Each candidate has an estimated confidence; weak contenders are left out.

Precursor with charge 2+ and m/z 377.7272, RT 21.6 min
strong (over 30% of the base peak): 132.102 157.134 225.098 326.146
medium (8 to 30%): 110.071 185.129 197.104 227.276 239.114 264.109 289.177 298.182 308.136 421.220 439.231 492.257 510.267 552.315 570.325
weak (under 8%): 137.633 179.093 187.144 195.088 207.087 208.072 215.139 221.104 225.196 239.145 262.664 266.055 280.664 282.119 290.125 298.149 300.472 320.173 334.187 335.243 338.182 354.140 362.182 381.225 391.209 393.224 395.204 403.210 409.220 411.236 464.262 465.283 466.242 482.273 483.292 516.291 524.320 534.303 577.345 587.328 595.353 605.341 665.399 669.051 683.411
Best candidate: ALSHTLL (99%)
Elemental formula: C34H59N9O10; Calculated mass: 753.4385 Da; Precursor error: +1.8 ppm; Intensity explained: 76%; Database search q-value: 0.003; Peptide ends: one end was not made by the enzyme; Order not shown by the fragments: none
Assigned peaks: 132.10 [y1 +L], 483.29 [y4 +HTL], 570.33 [y5 +S], 683.41 [y6 +L], 185.13 [b2 +AL], 409.22 [b4 +SH], 510.27 [b5 +T], 465.28 [y4-H2O], 552.32 [y5-H2O], 665.40 [y6-H2O], 391.21 [b4-H2O], 492.26 [b5-H2O], 605.34 [b6-H2O], 157.13 [a2], 381.23 [a4], 482.27 [a5], 187.14 [internal TL-CO], 197.10 [internal SH-CO], 207.09 [internal SH-H2O], 215.14 [internal TL], 221.10 [internal HT-H2O], 225.10 [internal SH], 239.11 [internal HT], 308.14 [internal SHT-H2O], 320.17 [internal LSH-H2O], 326.15 [internal SHT], 338.18 [internal LSH], 439.23 [internal LSHT], 110.07 [immonium H]

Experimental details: Digestion of the proteins employed trypsin. These are HCD spectra.